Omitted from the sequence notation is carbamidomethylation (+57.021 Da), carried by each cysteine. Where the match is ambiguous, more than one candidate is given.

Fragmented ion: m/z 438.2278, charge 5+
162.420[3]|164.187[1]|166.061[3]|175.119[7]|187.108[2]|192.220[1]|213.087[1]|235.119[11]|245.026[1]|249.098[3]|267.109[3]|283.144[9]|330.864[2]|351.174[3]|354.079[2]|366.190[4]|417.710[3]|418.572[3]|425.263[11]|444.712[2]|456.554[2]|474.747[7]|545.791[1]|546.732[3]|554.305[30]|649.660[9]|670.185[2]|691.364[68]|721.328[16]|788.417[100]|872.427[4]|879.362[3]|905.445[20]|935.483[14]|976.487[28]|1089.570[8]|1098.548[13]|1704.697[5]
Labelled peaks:
  175.12 y1
  425.26 y3
  554.31 y4
  691.36 y5
  788.42 y6
  935.48 y7
  1098.55 y8
  721.33 b6
  417.71 b7++
  905.45 b8
  976.49 b9
  1089.57 b10
  444.71 b8-NH3++
  213.09 PD internal
  235.12 HP internal
  249.10 EH-H2O internal
  267.11 EH internal
Candidate peptides: {"NKEHPDLAALYFPHELHR": 0.99}
Modified residues: none | Formula: C100H147N29O27 | Calculated monoisotopic mass: 2186.1021 Da | Error: +0.2 ppm | Bond coverage: 11 of 17 | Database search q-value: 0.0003

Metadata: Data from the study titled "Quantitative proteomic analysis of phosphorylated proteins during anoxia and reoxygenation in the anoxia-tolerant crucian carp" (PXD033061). The specimen is from Carassius carassius. Recorded for this sample: material: brain; extract: phosphopeptides (TiO2 enrichment). Cleavage enzyme: trypsin. Spectra were acquired on Q Exactive.